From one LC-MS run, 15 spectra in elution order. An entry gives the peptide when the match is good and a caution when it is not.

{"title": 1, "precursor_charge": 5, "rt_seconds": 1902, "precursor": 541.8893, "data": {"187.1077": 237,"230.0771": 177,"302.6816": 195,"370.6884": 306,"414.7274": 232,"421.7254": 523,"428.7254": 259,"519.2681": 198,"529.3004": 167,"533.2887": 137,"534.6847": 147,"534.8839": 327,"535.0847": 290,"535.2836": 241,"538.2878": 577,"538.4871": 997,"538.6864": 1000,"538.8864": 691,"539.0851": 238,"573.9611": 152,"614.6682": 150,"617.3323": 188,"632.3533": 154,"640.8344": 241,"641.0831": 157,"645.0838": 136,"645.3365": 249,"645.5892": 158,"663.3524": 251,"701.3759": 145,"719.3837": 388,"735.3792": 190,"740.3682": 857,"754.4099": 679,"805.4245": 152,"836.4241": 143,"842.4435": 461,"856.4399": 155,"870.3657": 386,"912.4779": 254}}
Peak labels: {"b7²⁺": 428.7254, "b4": 519.2681, "precursor-H2O⁵⁺": 538.2878, "precursor-NH3⁵⁺": 538.4871, "precursor-NH3⁵⁺ M+1": 538.6864, "precursor-NH3⁵⁺ M+2": 538.8864, "precursor-NH3⁵⁺ M+3": 539.0851, "y15³⁺": 617.3323, "b5": 632.3533, "y11-H2O²⁺": 663.3524, "b6-H2O": 701.3759, "b6": 719.3837, "y6": 735.3792, "y7": 836.4241, "b7": 856.4399}
Possible peptides:
1. SFRQLSHLQQHTRIHTGDRPYK [90%]
Mods: none
Bonds covered: 6 of 21
Protein's organism: Homo sapiens

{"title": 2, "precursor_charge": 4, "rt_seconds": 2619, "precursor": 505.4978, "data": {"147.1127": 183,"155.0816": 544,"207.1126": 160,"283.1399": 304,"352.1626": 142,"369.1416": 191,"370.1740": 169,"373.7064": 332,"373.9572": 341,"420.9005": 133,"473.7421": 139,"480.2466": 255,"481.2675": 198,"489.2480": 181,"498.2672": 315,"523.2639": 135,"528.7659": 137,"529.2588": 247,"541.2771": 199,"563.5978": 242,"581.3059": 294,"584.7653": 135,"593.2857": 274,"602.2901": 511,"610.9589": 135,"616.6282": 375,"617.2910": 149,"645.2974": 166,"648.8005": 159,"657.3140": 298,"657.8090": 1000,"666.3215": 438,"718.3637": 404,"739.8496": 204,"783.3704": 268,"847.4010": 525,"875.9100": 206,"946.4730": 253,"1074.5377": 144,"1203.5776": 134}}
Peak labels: {"y1": 147.1127, "b3-NH3²⁺": 155.0816, "y6³⁺": 283.1399, "internal PGQS": 370.1740, "y7²⁺": 473.7421, "b5-H2O": 523.2639, "y8-H2O²⁺": 528.7659, "y8-NH3²⁺": 529.2588, "b5": 541.2771, "y4": 581.3059, "y9-H2O²⁺": 593.2857, "y9²⁺": 602.2901, "y15³⁺": 616.6282, "internal PGQSFQ": 645.2974, "y10-H2O²⁺": 657.3140, "y10-NH3²⁺": 657.8090, "y10²⁺": 666.3215, "y5": 718.3637, "y11²⁺": 739.8496, "y12²⁺": 783.3704, "y6": 847.4010, "y14²⁺": 875.9100, "y7": 946.4730, "y8": 1074.5377, "y9": 1203.5776}
Possible peptides:
1. (carb)-KPGQSFQEQVEHYRDK [99%]
Mods: carbamylation on the N-terminus
Bonds covered: 12 of 15
Protein's organism: Homo sapiens

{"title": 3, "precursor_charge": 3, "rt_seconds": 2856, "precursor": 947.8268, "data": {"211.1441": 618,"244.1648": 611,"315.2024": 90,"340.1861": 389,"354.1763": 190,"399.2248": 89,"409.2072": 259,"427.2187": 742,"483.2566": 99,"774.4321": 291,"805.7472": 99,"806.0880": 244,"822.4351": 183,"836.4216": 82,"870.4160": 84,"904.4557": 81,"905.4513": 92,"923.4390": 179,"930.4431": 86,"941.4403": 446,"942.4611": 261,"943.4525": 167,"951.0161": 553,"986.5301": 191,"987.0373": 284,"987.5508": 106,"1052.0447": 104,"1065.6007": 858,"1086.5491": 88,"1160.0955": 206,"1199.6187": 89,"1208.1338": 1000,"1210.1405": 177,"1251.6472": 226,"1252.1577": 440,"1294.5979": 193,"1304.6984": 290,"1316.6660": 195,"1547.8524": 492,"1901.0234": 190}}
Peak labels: {"b2": 211.1441, "y2": 244.1648, "y3": 315.2024, "b3": 340.1861, "internal PQQ": 354.1763, "a4": 399.2248, "b4-H2O": 409.2072, "b4": 427.2187, "internal PEGAK": 483.2566, "y16²⁺": 774.4321, "b10-H2O": 923.4390, "b10": 941.4403, "y19²⁺": 951.0161, "y20²⁺": 986.5301, "y20²⁺ M+1": 987.0373, "y21²⁺": 1052.0447, "y11": 1065.6007, "y25-NH3²⁺": 1199.6187, "y25²⁺": 1208.1338, "y26²⁺": 1251.6472, "y26²⁺ M+1": 1252.1577, "b13": 1294.5979, "y16": 1547.8524, "y19": 1901.0234}
Possible peptides:
1. PLESPGGTMAPQQPEGAKPQAQAALAAPK [90%]
Mods: none
Bonds covered: 10 of 28
Protein's organism: Homo sapiens

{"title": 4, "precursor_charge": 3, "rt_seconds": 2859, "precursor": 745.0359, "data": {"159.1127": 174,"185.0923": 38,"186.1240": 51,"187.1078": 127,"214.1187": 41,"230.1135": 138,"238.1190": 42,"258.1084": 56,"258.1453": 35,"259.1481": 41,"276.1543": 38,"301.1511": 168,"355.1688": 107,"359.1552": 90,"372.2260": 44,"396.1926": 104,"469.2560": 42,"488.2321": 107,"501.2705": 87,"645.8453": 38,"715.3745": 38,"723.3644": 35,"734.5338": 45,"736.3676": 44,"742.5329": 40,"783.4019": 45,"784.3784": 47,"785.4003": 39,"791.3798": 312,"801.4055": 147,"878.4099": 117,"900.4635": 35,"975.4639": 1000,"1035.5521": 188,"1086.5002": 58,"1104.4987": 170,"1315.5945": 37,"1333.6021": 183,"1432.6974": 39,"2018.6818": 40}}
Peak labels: {"a2": 159.1127, "internal PS": 185.0923, "internal VN-CO": 186.1240, "b2": 187.1078, "internal VN": 214.1187, "internal TQ": 230.1135, "internal QE": 258.1084, "b3": 301.1511, "internal TQE": 359.1552, "y7²⁺": 396.1926, "y9²⁺": 488.2321, "b8-H2O": 783.4019, "b8-NH3": 784.3784, "y7": 791.3798, "b8": 801.4055, "y8": 878.4099, "b9": 900.4635, "y9": 975.4639, "y10-H2O": 1086.5002, "y10": 1104.4987, "y12-H2O": 1315.5945, "y12": 1333.6021, "y13": 1432.6974}
Possible peptides:
1. SVNVSSNLVTQEPSPEETSTK [90%]
Mods: none
Bonds covered: 8 of 20
Protein's organism: Homo sapiens

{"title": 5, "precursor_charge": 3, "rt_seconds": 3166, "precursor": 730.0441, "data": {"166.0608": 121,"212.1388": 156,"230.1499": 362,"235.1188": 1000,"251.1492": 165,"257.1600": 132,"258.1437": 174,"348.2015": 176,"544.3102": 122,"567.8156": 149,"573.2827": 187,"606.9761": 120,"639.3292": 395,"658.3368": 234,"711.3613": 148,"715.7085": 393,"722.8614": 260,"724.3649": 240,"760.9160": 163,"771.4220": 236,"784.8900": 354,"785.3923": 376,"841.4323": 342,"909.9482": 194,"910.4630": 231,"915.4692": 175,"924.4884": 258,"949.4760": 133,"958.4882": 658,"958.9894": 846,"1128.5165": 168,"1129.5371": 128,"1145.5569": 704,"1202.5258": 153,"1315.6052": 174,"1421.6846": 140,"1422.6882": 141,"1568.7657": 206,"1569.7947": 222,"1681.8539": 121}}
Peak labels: {"y2-H2O": 257.1600, "y2-NH3": 258.1437, "internal PHL": 348.2015, "y5": 544.3102, "y10²⁺": 573.2827, "y15³⁺": 606.9761, "y16³⁺": 639.3292, "internal PHLFY": 658.3368, "y12²⁺": 711.3613, "precursor-NH3³⁺": 724.3649, "internal PHLFYI": 771.4220, "y13²⁺": 784.8900, "y13²⁺ M+1": 785.3923, "y14²⁺": 841.4323, "y16-H2O²⁺": 949.4760, "y16²⁺": 958.4882, "y16²⁺ M+1": 958.9894, "y10": 1145.5569, "y13": 1568.7657, "y14": 1681.8539}
Possible peptides:
1. (carb)-TKPHLFYIPGRMC(cam)PATQK [90%]
Mods: carbamylation on the N-terminus and carbamidomethylation on C13
Bonds covered: 7 of 17
Protein's organism: Homo sapiens

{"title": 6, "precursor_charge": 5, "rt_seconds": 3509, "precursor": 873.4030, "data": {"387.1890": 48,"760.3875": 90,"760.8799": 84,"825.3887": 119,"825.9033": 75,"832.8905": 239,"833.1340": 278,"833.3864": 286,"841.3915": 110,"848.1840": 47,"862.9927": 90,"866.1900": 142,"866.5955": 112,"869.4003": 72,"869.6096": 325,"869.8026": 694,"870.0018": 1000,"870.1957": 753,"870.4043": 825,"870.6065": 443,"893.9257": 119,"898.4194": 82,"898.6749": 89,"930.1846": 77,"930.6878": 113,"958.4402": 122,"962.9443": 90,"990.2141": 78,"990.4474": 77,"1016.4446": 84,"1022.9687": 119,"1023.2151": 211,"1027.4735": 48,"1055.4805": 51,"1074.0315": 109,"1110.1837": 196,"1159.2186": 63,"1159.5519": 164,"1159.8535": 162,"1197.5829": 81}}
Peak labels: {"b3": 387.1890, "y15²⁺": 825.3887, "b7-H2O": 869.4003, "precursor-H2O⁵⁺": 869.6096, "precursor-NH3⁵⁺": 869.8026, "precursor-NH3⁵⁺ M+1": 870.0018, "precursor-NH3⁵⁺ M+2": 870.1957, "precursor-NH3⁵⁺ M+3": 870.4043, "y16²⁺": 893.9257, "y17²⁺": 958.4402, "b8-H2O": 1016.4446, "y29³⁺": 1110.1837, "y30³⁺": 1159.2186, "y30³⁺ M+1": 1159.5519}
Possible peptides:
1. EKEEEELFPESERPEMLSEQEHMSISGSSARHMVMQK selected as M+1 [55%]

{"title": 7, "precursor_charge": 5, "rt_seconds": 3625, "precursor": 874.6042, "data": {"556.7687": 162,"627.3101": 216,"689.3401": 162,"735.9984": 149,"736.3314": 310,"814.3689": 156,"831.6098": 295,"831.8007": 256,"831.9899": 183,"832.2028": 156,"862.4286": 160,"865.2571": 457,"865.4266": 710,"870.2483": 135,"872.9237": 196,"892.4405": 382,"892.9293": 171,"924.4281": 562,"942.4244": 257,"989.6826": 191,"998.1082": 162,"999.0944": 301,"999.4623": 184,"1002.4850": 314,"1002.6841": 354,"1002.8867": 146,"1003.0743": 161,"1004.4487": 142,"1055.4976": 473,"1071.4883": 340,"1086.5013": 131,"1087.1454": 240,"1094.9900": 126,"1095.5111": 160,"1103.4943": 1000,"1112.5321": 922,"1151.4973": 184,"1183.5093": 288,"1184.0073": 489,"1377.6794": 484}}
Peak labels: {"b11²⁺": 556.7687, "b14²⁺": 689.3401, "y18³⁺": 735.9984, "y18³⁺ M+1": 736.3314, "b8": 814.3689, "y15²⁺": 924.4281, "b9": 942.4244, "y26³⁺": 998.1082, "b21²⁺": 1002.4850, "y16²⁺": 1004.4487, "y18-CH4SO²⁺": 1071.4883, "y29³⁺": 1086.5013, "y18-NH3²⁺": 1094.9900, "b11-NH3": 1095.5111, "y18²⁺": 1103.4943, "b11": 1112.5321, "y19²⁺": 1183.5093, "y19²⁺ M+1": 1184.0073, "b14": 1377.6794}
Possible peptides:
1. AGMAAHFQQLGPPAPGATSNVC(cam)PTC(cam)PM(ox)MLPNRC(cam)SFSAHQR [30%]
2. AGMAAHFQQLGPPAPGATSNVC(cam)PTC(cam)PMM(ox)LPNRC(cam)SFSAHQR [30%]
These differ only in where the modification sits.

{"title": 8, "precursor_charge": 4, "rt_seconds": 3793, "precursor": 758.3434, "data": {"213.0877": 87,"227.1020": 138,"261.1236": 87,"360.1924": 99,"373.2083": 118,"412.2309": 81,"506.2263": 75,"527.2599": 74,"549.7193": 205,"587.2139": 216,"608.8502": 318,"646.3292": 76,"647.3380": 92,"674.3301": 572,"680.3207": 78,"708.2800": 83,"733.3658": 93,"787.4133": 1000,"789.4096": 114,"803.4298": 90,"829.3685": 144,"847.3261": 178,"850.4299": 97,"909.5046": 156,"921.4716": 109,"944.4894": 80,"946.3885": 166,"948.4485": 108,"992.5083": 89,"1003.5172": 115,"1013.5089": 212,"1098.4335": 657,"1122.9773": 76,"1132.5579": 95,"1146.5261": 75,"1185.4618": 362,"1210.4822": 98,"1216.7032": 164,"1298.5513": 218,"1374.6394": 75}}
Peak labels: {"internal DP": 213.0877, "internal PE": 227.1020, "internal PY": 261.1236, "internal PYV": 360.1924, "y3": 412.2309, "y4": 527.2599, "y9²⁺": 549.7193, "internal PEMND": 587.2139, "b6": 674.3301, "b7": 787.4133, "y14²⁺": 829.3685, "b9": 1013.5089, "y9": 1098.4335, "y10": 1185.4618, "y11": 1298.5513}
Possible peptides:
1. RMLESGLPEMNDPYVLSPEDDDDHQK [90%]
Mods: none
Bonds covered: 9 of 25
Protein's organism: Homo sapiens

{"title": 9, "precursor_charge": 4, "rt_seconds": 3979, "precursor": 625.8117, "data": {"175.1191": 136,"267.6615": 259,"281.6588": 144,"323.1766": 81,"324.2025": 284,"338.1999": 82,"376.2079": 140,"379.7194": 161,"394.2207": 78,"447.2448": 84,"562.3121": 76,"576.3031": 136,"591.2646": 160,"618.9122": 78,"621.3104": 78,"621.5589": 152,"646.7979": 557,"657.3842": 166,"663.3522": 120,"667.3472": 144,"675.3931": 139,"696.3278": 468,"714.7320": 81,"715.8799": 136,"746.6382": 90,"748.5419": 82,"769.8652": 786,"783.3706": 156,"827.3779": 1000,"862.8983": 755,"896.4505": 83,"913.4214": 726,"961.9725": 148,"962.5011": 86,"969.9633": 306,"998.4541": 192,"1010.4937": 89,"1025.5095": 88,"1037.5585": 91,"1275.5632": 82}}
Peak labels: {"y1": 175.1191, "b5²⁺": 281.6588, "b6²⁺": 338.1999, "b3-H2O": 376.2079, "b7-H2O²⁺": 379.7194, "b3": 394.2207, "b5": 562.3121, "y4": 576.3031, "precursor-H2O⁴⁺": 621.3104, "precursor-NH3⁴⁺": 621.5589, "y9²⁺": 646.7979, "b6-H2O": 657.3842, "b6": 675.3931, "y10²⁺": 696.3278, "y11²⁺": 769.8652, "y12²⁺": 827.3779, "y13²⁺": 862.8983, "y14²⁺": 913.4214, "b9": 962.5011, "y15²⁺": 969.9633, "y7-NH3": 998.4541, "y9-NH3": 1275.5632}
Possible peptides:
1. HKQPALTADFVNYYFERNMR [99%]
Mods: none
Bonds covered: 10 of 19
Protein's organism: Homo sapiens

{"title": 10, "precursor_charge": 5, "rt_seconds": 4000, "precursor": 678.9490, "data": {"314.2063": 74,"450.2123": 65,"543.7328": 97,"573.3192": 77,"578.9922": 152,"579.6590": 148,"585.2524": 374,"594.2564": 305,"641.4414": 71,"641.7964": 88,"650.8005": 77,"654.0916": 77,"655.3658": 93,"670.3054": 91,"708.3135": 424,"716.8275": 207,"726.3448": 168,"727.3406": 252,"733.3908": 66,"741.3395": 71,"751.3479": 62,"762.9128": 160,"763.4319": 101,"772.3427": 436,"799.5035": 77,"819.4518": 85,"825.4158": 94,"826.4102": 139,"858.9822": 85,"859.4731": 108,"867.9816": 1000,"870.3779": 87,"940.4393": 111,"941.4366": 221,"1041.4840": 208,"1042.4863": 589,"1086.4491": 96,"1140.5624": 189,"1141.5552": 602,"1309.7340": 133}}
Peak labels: {"b9²⁺": 543.7328, "y16³⁺": 578.9922, "b10-H2O²⁺": 585.2524, "b10²⁺": 594.2564, "y6": 641.4414, "b11-H2O²⁺": 641.7964, "b11²⁺": 650.8005, "y12²⁺": 655.3658, "b5": 670.3054, "b12²⁺": 708.3135, "b6": 741.3395, "y14²⁺": 762.9128, "b13²⁺": 772.3427, "y8": 799.5035, "y15²⁺": 819.4518, "y16-H2O²⁺": 858.9822, "y16-NH3²⁺": 859.4731, "y16²⁺": 867.9816, "b7": 870.3779, "b9": 1086.4491, "y12": 1309.7340}
Possible peptides:
1. (carb)-GERHFAESETLDQLPLTNPEHFGTPVIGKK [90%]
Mods: carbamylation on the N-terminus
Bonds covered: 14 of 29
Protein's organism: Homo sapiens

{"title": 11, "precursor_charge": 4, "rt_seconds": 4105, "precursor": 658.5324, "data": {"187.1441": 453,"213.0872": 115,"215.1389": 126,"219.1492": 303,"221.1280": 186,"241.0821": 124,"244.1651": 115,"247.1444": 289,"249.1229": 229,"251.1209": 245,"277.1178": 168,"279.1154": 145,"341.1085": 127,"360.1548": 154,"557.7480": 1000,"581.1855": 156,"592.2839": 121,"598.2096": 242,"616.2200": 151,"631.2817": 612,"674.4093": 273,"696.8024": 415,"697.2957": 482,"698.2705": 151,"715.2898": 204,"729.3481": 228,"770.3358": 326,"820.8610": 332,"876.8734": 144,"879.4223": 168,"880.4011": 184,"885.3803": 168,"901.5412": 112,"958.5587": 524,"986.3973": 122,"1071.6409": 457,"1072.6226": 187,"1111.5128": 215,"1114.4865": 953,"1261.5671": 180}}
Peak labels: {"internal VF-CO": 219.1492, "internal TF-CO": 221.1280, "b2-H2O": 241.0821, "internal VF": 247.1444, "internal TF": 249.1229, "internal FM-CO": 251.1209, "internal FE": 277.1178, "internal FM": 279.1154, "y8²⁺": 557.7480, "y4": 592.2839, "b6-H2O": 598.2096, "b6": 616.2200, "y9²⁺": 631.2817, "y10²⁺": 696.8024, "b7": 715.2898, "y5": 729.3481, "y11²⁺": 770.3358, "y12²⁺": 820.8610, "y13-NH3²⁺": 876.8734, "y13²⁺": 885.3803, "y8": 1114.4865, "y9": 1261.5671}
Possible peptides:
1. EEANGDVFETFMFPC(cam)QHC(cam)ERK [99%]
Mods: carbamidomethylation on C15 and carbamidomethylation on C18
Bonds covered: 10 of 20
Protein's organism: Homo sapiens

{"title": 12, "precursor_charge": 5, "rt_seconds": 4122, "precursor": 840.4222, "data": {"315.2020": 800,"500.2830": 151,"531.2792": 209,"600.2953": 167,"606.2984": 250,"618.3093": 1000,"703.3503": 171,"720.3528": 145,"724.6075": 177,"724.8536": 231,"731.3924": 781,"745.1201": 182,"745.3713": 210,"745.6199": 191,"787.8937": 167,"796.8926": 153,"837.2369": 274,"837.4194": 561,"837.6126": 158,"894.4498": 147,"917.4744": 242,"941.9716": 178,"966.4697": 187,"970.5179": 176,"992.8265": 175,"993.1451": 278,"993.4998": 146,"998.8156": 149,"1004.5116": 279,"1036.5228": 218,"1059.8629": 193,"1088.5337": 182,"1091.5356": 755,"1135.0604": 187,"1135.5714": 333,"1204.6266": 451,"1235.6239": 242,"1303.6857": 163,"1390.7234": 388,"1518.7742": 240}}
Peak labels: {"y3": 315.2020, "y5": 531.2792, "y6-H2O": 600.2953, "b17³⁺": 606.2984, "y6": 618.3093, "y7": 731.3924, "b15-H2O²⁺": 787.8937, "b15²⁺": 796.8926, "y8": 917.4744, "b28³⁺": 998.8156, "y9": 1004.5116, "b29³⁺": 1036.5228, "y10": 1091.5356, "y21²⁺": 1135.0604, "y21²⁺ M+1": 1135.5714, "y11": 1204.6266, "y12": 1303.6857, "y13": 1390.7234, "y14": 1518.7742}
Possible peptides:
1. SSLFHQGGRSSTFLSHSISNQANVHQSVISSWLSTDPAK [90%]
Mods: none
Bonds covered: 14 of 38
Protein's organism: Homo sapiens

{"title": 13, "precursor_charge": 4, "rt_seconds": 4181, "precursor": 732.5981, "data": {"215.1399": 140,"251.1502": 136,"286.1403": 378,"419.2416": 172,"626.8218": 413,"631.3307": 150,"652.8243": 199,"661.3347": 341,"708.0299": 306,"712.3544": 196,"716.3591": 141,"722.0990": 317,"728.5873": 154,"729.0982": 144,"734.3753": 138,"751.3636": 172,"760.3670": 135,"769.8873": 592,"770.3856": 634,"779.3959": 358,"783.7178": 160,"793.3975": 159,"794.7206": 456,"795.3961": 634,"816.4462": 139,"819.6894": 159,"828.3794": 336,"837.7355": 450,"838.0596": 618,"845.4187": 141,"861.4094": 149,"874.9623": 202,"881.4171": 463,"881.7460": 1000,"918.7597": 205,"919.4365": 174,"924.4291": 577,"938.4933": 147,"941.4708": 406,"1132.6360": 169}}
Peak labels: {"b2": 286.1403, "y3": 419.2416, "y17³⁺": 708.0299, "y12-H2O²⁺": 770.3856, "y12²⁺": 779.3959, "y19³⁺": 794.7206, "y20³⁺": 837.7355, "y21³⁺": 881.4171, "y21³⁺ M+1": 881.7460, "y22³⁺": 924.4291}
Possible peptides:
1. (carb)-LEMEMEAARHEHQVMLMRQDLMR [90%]
Mods: carbamylation on the N-terminus
Bonds covered: 7 of 22
Protein's organism: Homo sapiens

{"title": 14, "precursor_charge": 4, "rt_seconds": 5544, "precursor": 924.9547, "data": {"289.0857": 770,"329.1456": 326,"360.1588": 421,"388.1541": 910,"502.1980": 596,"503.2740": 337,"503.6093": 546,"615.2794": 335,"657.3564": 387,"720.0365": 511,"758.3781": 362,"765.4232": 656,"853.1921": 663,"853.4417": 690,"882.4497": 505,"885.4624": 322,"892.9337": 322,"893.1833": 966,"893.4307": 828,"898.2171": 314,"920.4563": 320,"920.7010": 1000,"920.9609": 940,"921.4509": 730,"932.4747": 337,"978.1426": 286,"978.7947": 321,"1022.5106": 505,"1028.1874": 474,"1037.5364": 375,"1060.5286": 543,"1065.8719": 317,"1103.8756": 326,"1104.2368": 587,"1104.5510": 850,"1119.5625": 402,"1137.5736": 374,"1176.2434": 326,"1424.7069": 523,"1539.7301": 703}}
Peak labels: {"b2": 289.0857, "internal DVN": 329.1456, "a3": 360.1588, "b3": 388.1541, "b4": 502.1980, "y12³⁺": 503.2740, "y12³⁺ M+1": 503.6093, "b5": 615.2794, "y18³⁺": 720.0365, "y19³⁺": 758.3781, "y6": 765.4232, "precursor-H2O⁴⁺": 920.4563, "precursor-NH3⁴⁺": 920.7010, "y16²⁺": 932.4747, "b25³⁺": 978.1426, "y26³⁺": 1028.1874, "y27³⁺": 1065.8719, "y28³⁺": 1103.8756, "b12": 1424.7069, "b13": 1539.7301}
Possible peptides:
1. (ac)-MDVNIAPLRAWDDFFPGSDRFARPDFRDISK [90%]
Mods: acetylation on the N-terminus
Bonds covered: 9 of 30
Protein's organism: Homo sapiens

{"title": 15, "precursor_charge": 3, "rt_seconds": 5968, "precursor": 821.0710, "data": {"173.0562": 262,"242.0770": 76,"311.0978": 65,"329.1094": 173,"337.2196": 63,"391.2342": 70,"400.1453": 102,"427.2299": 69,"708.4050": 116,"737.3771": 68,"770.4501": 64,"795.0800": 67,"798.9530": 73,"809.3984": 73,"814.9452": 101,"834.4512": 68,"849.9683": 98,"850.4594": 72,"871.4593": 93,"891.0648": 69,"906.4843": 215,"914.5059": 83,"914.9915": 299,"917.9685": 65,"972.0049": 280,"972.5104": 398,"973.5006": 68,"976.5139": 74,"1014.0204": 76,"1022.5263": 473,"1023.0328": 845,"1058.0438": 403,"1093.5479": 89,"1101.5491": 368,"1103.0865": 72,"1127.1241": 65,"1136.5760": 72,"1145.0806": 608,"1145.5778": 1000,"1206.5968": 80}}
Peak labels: {"b1": 173.0562, "b2-H2O": 242.0770, "b3-H2O": 329.1094, "b4-H2O": 400.1453, "y6-H2O²⁺": 427.2299, "y5": 708.4050, "y13²⁺": 849.9683, "y6": 871.4593, "y14²⁺": 914.5059, "y15²⁺": 972.0049, "y7": 972.5104, "y16-NH3²⁺": 1014.0204, "y16²⁺": 1022.5263, "y16²⁺ M+1": 1023.0328, "y17²⁺": 1058.0438, "y18²⁺": 1101.5491, "y19-NH3²⁺": 1136.5760, "y19²⁺": 1145.0806, "y19²⁺ M+1": 1145.5778}
Possible peptides:
1. (carb)-ESSATDEAWRLLSTYLERYK [99%]
Mods: carbamylation on the N-terminus
Bonds covered: 10 of 19
Protein's organism: Homo sapiens

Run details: This one is from Homo sapiens. Conditions of this sample: strain: U2OS; treatment: hydroxyurea; time: 2 h; extract: His10-SUMO-2 conjugate purification (denaturing). The digest was prepared with trypsin. The spectra were recorded with HCD fragmentation.